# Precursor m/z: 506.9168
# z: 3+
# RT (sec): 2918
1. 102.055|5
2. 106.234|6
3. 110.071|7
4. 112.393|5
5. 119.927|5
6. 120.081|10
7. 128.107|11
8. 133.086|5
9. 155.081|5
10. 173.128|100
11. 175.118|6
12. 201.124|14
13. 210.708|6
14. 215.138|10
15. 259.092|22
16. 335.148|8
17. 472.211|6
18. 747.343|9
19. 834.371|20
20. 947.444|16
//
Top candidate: SIEEILSFQHC[Carbamidomethyl]R (confidence 99%)
Formula: C65H103N19O21S
Monoisotopic mass: 1517.7297 Da
Explained intensity: 81%
Backbone bonds with an ion: 7 of 11
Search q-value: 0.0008
Protein's organism: Homo sapiens
Order taken from the database: S1-I2, E3-I5, F8-Q9
Peaks accounted for: 175.118 y(1); 335.148 y(2); 472.211 y(3); 747.343 y(5); 834.371 y(6); 947.444 y(7); 201.124 b(2); 173.128 a(2); 259.092 int EE; 102.055 imm. E; 110.071 imm. H; 120.081 imm. F

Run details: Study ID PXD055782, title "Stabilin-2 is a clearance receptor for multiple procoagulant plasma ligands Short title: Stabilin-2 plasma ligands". The material is from Homo sapiens. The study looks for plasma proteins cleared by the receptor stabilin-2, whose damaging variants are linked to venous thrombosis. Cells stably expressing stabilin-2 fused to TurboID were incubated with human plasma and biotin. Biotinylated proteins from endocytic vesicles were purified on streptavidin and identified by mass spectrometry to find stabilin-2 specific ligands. Digest: trypsin. Mass spectrometer Q Exactive, fragmentation HCD.